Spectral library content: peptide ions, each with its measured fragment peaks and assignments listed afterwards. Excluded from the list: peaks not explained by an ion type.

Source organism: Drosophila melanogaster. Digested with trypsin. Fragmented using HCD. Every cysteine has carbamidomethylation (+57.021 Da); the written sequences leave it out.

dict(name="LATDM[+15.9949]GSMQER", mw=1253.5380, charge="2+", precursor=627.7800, ions=[(157.135, 52, "a2"), (175.120, 49, "y1"), (185.130, 81, "b2"), (286.177, 22, "b3"), (432.221, 23, "y3"), (563.263, 24, "y4"), (618.775, 23, "precursor-H2O++"), (707.318, 100, "y6"), (790.353, 47, "y7-CH4SO"), (854.351, 36, "y7"), (905.380, 39, "y8-CH4SO"), (969.381, 29, "y8"), (1006.435, 42, "y9-CH4SO"), (1070.429, 39, "y9")])
ID confidence: 0.99

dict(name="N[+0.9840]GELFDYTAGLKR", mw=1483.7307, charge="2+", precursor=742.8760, ions=[(102.056, 13, "Imm-E"), (120.081, 51, "Imm-F"), (136.076, 28, "Imm-Y"), (173.056, 24, "b2"), (175.120, 84, "y1"), (242.151, 35, "internal-AGL"), (274.104, 12, "a3"), (302.099, 86, "b3"), (415.183, 25, "b4"), (455.307, 18, "y4-H2O"), (473.321, 15, "y4"), (544.360, 19, "y5"), (645.407, 39, "y6"), (808.471, 51, "y7"), (923.497, 82, "y8"), (1070.568, 100, "y9"), (1183.656, 18, "y10")])
ID confidence: 0.95

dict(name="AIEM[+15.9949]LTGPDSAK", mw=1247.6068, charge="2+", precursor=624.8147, ions=[(129.103, 100, "y1-H2O"), (130.087, 12, "y1-NH3"), (147.113, 21, "y1"), (157.134, 86, "a2"), (185.129, 39, "b2"), (201.124, 41, "y2-NH3"), (296.162, 10, "b3-H2O"), (305.184, 11, "y3"), (314.172, 13, "b3"), (461.207, 12, "b4"), (517.264, 14, "y5"), (657.323, 10, "b6-H2O"), (675.333, 61, "b6"), (788.421, 27, "y8"), (871.456, 14, "y9-CH4SO"), (935.455, 15, "y9"), (1000.499, 9, "y10-CH4SO"), (1064.486, 23, "y10")])
ID confidence: 0.99

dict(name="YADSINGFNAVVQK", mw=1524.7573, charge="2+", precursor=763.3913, ions=[(101.072, 28, "Imm-Q"), (120.081, 18, "Imm-F"), (129.103, 40, "y1-H2O"), (130.086, 14, "y1-NH3"), (136.076, 100, "Imm-Y"), (147.113, 36, "y1"), (173.128, 11, "internal-SI-CO"), (201.123, 13, "internal-SI"), (203.066, 14, "internal-DS"), (207.114, 50, "a2"), (228.135, 21, "internal-IN"), (235.109, 41, "b2"), (257.161, 10, "y2-H2O"), (258.146, 25, "y2-NH3"), (274.103, 16, "internal-ADS"), (275.172, 16, "y2"), (327.202, 17, "internal-VVQ"), (350.136, 30, "b3"), (374.241, 39, "y3"), (419.158, 27, "b4-H2O"), (437.169, 25, "b4"), (473.310, 18, "y4"), (544.344, 11, "y5"), (658.386, 17, "y6"), (805.454, 11, "y7"), (862.482, 31, "y8"), (959.498, 12, "y9-NH3"), (976.523, 69, "y9"), (1089.600, 12, "y10"), (1176.634, 10, "y11"), (1291.664, 15, "y12")])
ID confidence: 0.99

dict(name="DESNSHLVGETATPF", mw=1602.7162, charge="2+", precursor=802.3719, ions=[(110.072, 4, "Imm-H"), (120.081, 9, "Imm-F"), (173.092, 3, "internal-TA"), (263.140, 100, "y2"), (364.188, 6, "y3"), (417.220, 6, "y4-H2O"), (670.245, 8, "b6"), (755.333, 5, "a7"), (783.330, 15, "b7"), (882.399, 17, "b8"), (939.427, 3, "b9"), (1068.465, 8, "b10"), (1169.516, 4, "b11"), (1222.532, 5, "b12-H2O"), (1240.547, 4, "b12"), (1323.584, 9, "b13-H2O"), (1341.602, 9, "b13")])
ID confidence: 0.99